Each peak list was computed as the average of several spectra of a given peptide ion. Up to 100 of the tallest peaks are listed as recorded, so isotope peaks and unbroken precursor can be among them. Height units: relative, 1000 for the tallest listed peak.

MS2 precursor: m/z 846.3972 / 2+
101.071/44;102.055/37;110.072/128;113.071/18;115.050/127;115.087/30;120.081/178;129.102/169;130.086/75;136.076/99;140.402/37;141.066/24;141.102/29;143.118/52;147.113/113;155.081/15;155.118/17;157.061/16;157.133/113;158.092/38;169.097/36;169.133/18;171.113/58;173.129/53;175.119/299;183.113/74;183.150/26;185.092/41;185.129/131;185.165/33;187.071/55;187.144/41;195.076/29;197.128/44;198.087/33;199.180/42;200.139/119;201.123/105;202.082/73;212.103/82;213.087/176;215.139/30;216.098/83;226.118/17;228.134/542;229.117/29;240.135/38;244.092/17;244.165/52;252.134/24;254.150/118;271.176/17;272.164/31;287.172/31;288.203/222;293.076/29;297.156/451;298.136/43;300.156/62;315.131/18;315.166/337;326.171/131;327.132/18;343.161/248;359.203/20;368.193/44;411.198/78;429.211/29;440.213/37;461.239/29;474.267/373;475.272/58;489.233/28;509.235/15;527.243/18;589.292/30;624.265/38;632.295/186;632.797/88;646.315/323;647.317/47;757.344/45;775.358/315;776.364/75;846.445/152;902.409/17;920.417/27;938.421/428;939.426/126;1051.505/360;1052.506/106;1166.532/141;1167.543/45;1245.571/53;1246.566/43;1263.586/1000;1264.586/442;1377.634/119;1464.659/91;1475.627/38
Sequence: [+43.0058]-ALSNPDLYEGDGELR [secure]
Formula: C71H110N20O28
Monoisotopic mass: 1690.7798 Da
Intensity explained: 75%
Bond coverage: 13 of 14
Protein match: Chaperone protein HtpG (htpG, P0A6Z3)
Position in protein: 50-64
Taxon: Escherichia coli
Residues the ladder does not order: G12-E13
Fragment assignments: 175.119 y1, 288.203 y2, 474.267 y4, 589.292 y5, 646.315 y6, 775.358 y7, 938.421 y8, 1051.505 y9, 1166.532 y10, 1263.586 y11, 632.295 y11^2, 1377.634 y12, 1464.659 y13, 115.050 b1, 228.134 b2, 315.166 b3, 429.211 b4, 158.092 y1-NH3, 271.176 y2-NH3, 757.344 y7-H2O, 920.417 y8-H2O, 1245.571 y11-H2O, 297.156 b3-H2O, 411.198 b4-H2O, 509.235 b5-NH3, 624.265 b6-NH3, 200.139 a2, 287.172 a3, 173.129 int LS-CO, 183.113 int LS-H2O, 185.092 int PD-CO, 187.071 int EG, 201.123 int LS, 202.082 int SN, 212.103 int NP, 213.087 int PD, 229.117 int DL, 300.156 int GEL, 326.171 int PDL, 327.132 int NPD, 440.213 int NPDL, 489.233 int PDLY, 102.055 imm E, 136.076 imm Y, 475.272 y4 M+1, 632.797 y11^2 M+1, 647.317 y6 M+1, 776.364 y7 M+1, 939.426 y8 M+1, 1052.506 y9 M+1, 1167.543 y10 M+1, 1246.566 y11-H2O M+1, 1264.586 y11 M+1

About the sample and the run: Sample species: Escherichia coli. Fragmented using HCD.